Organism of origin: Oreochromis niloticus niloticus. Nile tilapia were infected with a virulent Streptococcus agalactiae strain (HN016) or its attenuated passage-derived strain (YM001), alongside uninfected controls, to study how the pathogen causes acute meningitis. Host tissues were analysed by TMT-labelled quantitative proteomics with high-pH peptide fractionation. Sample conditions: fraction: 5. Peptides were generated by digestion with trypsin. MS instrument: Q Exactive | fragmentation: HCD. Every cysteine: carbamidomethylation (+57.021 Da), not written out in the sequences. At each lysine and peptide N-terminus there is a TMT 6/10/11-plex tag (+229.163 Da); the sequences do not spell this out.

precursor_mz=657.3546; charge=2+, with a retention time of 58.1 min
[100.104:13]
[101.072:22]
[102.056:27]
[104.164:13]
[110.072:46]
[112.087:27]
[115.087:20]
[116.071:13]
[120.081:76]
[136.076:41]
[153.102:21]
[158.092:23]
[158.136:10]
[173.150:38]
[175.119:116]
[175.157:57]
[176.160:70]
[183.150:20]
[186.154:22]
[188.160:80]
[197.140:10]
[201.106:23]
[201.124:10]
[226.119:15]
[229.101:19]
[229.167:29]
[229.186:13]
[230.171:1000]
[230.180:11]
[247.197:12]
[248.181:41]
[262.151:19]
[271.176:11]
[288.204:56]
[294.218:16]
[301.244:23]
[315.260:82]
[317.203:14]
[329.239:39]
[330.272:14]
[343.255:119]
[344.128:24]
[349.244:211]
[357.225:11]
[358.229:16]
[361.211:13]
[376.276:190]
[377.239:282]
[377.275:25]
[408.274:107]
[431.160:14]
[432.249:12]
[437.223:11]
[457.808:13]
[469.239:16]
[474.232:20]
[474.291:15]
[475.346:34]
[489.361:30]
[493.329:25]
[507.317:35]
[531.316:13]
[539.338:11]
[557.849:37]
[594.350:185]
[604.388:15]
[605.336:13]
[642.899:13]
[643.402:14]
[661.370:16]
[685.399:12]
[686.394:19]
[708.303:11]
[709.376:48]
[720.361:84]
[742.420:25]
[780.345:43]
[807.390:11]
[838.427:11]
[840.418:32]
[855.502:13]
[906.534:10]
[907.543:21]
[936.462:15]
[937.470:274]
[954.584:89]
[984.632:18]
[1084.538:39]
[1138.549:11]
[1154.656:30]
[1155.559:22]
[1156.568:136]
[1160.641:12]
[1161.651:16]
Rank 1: FPMDSMK - near certain, 99%
Modifications: only the fixed ones; Theoretical neutral mass: 1312.6925 Da; Matched intensity: 53%; Backbone bonds with an ion: 6 of 6; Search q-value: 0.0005; Measured neutral mass: 1312.695 Da; Termini: one end was not made by the enzyme
Fragment annotation: 376.276 y1; 507.317 y2; 594.350 y3; 709.376 y4; 840.418 y5; 937.470 y6; 469.239 y6(2+); 377.239 b1; 474.291 b2; 605.336 b3; 720.361 b4; 807.390 b5; 349.244 a1; 344.128 internal-PMD; 431.160 internal-PMDS; 120.081 immonium F; 230.171 cleaved tag